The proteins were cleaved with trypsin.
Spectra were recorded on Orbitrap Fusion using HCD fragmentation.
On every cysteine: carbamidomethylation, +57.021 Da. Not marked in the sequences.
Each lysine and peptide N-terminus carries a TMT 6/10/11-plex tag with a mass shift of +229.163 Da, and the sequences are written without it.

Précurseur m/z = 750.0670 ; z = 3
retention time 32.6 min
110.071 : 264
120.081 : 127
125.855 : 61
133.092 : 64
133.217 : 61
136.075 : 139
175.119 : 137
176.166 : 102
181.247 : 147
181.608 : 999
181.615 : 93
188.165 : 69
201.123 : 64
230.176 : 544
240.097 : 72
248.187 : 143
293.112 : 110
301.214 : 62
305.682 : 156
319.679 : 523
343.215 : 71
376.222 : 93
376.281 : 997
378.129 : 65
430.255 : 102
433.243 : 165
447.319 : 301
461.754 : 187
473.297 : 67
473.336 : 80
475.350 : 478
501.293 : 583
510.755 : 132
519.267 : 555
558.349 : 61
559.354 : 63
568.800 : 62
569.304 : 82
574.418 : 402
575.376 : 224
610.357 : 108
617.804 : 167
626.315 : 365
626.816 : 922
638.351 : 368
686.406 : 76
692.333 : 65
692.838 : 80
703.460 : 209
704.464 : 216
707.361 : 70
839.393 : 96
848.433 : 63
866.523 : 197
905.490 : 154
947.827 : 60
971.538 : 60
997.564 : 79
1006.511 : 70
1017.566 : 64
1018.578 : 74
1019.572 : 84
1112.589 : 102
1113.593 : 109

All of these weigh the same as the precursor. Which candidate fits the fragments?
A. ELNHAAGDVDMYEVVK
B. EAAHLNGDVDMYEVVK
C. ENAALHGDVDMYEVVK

Choice B (EAAHLNGDVDMYEVVK). The number of matched b and y ions is 12 for A, 17 for B and 12 for C.

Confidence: 0.99
Peak assignments: 110.071 [imm. H]; 136.075 [imm. Y]; 319.679 [b4++]; 376.222 [b5++]; 376.281 [y1]; 430.255 [b2]; 433.243 [b6++]; 461.754 [b7++]; 473.297 [a3]; 475.350 [y2]; 501.293 [b3]; 510.755 [b8-NH3++]; 519.267 [b8++]; 568.800 [b9++]; 569.304 [b9++ M+1]; 574.418 [y3]; 610.357 [a4]; 617.804 [b10-NH3++]; 626.315 [b10++]; 638.351 [b4]; 703.460 [y4]; 866.523 [y5]; 905.490 [b7-NH3]; 997.564 [y6]; 1112.589 [y7]; 1113.593 [y7 M+1]